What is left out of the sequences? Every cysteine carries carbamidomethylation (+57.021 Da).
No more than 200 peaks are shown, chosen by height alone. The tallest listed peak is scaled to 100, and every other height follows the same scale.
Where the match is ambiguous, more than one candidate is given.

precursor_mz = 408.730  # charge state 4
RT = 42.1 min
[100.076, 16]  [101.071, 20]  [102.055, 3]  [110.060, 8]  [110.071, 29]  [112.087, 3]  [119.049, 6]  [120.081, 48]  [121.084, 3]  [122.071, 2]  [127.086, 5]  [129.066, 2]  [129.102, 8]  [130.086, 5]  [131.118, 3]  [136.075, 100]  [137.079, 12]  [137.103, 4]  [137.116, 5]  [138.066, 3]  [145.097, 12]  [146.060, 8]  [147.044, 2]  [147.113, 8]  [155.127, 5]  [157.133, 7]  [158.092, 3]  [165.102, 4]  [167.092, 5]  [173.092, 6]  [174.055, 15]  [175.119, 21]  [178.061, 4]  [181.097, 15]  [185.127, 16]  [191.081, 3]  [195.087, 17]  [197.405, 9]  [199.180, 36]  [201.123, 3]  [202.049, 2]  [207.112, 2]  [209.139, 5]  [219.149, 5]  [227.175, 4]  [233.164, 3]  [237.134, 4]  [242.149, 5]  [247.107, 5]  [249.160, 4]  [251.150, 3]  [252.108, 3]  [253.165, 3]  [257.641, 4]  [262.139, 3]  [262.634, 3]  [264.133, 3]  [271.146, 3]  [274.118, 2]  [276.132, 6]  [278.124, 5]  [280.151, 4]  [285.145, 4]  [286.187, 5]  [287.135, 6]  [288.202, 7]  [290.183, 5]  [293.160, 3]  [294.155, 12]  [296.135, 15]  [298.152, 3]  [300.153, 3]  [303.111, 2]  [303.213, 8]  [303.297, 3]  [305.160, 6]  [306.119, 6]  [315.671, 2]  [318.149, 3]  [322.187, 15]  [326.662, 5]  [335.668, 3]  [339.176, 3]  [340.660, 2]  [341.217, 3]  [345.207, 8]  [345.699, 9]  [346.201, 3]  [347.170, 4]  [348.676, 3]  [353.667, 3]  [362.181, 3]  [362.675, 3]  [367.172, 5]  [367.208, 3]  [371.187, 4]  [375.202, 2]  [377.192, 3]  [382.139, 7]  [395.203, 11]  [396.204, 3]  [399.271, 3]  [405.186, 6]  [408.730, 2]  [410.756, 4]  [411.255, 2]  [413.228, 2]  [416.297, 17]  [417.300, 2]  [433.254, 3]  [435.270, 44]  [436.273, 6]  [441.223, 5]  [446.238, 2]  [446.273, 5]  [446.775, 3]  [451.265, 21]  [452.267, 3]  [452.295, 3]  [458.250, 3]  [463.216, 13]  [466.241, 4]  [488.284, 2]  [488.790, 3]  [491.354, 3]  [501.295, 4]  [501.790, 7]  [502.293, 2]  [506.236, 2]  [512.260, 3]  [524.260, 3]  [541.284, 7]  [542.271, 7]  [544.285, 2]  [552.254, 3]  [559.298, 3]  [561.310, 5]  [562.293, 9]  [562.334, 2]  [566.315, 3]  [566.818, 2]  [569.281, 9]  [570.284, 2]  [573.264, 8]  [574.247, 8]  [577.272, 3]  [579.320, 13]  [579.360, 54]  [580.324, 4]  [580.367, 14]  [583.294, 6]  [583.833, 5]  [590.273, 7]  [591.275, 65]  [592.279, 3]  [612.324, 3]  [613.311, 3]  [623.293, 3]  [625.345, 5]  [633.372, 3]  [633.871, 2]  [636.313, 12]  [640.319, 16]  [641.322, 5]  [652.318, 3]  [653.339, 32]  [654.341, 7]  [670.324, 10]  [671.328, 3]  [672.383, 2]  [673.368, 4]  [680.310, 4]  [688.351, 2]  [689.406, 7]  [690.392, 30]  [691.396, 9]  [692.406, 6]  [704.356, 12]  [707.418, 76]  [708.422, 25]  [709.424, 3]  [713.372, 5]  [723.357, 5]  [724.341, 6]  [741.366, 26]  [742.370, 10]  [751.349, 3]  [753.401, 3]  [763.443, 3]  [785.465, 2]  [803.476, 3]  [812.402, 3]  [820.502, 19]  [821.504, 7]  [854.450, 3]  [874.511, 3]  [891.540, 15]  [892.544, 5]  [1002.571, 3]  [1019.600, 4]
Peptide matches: {"ATGHVFQALQYLRK": 0.99}
PTMs: none
Source protein: TATA-binding protein-associated factor 172 (BTAF1, O14981)
Residues: 1564-1577
Taxon: Homo sapiens
Residues the ladder does not order: A1-T2, G3-H4
Peak identities: [(101.071, "imm(Q)"), (110.071, "imm(H)"), (112.087, "imm(R-NH3)"), (120.081, "imm(F)"), (121.084, "imm(F) iso1"), (129.102, "y1-H2O"), (130.086, "y1-NH3"), (136.075, "imm(Y)"), (137.079, "imm(Y) iso1"), (145.097, "a2"), (147.113, "y1"), (157.133, "internal AL-CO"), (167.092, "internal GH-CO"), (173.092, "b2"), (185.127, "internal AL"), (195.087, "internal GH"), (209.139, "internal HV-CO"), (237.134, "internal HV"), (242.149, "internal LQ"), (276.132, "internal FQ"), (278.124, "internal TGH-H2O"), (286.187, "y2-NH3"), (290.183, "y4++"), (294.155, "internal GHV"), (296.135, "internal TGH"), (298.152, "b6-H2O++"), (303.213, "y2"), (339.176, "a4"), (345.699, "y5-NH3++"), (346.201, "y5-NH3++ iso1"), (347.170, "internal FQA"), (362.181, "b7-H2O++"), (362.675, "b7-NH3++"), (367.172, "b4"), (371.187, "b7++"), (375.202, "internal VFQ"), (395.203, "internal TGHV"), (396.204, "internal TGHV iso1"), (399.271, "y3-NH3"), (408.730, "parent++++"), (410.756, "y6++"), (411.255, "y6++ iso1"), (416.297, "y3"), (417.300, "y3 iso1"), (433.254, "internal YLR"), (441.223, "internal GHVF"), (446.238, "internal VFQA"), (446.273, "y7++"), (446.775, "y7++ iso1"), (466.241, "b5"), (501.790, "y8-NH3++"), (502.293, "y8-NH3++ iso1"), (512.260, "internal HVFQ"), (561.310, "internal QYLR"), (562.334, "y4-NH3"), (579.360, "y4"), (580.367, "y4 iso1"), (583.833, "y9++"), (613.311, "b6"), (633.372, "y10++"), (633.871, "y10++ iso1"), (690.392, "y5-NH3"), (691.396, "y5-NH3 iso1"), (707.418, "y5"), (708.422, "y5 iso1"), (709.424, "y5 iso2"), (713.372, "a7"), (723.357, "b7-H2O"), (724.341, "b7-NH3"), (741.366, "b7"), (742.370, "b7 iso1"), (803.476, "y6-NH3"), (812.402, "b8"), (820.502, "y6"), (821.504, "y6 iso1"), (874.511, "y7-NH3"), (891.540, "y7"), (892.544, "y7 iso1"), (1002.571, "y8-NH3"), (1019.600, "y8")]

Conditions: The sample material stems from Homo sapiens. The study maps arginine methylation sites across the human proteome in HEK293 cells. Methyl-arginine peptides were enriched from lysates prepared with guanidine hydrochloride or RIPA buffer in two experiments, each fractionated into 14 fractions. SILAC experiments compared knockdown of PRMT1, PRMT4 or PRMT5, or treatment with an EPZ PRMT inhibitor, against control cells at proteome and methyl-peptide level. Conditions of this sample: strain: HEK293; material: cells; extract: total proteome; method: SILAC labelling; fraction: 14. Protease: trypsin. Fragmented using HCD.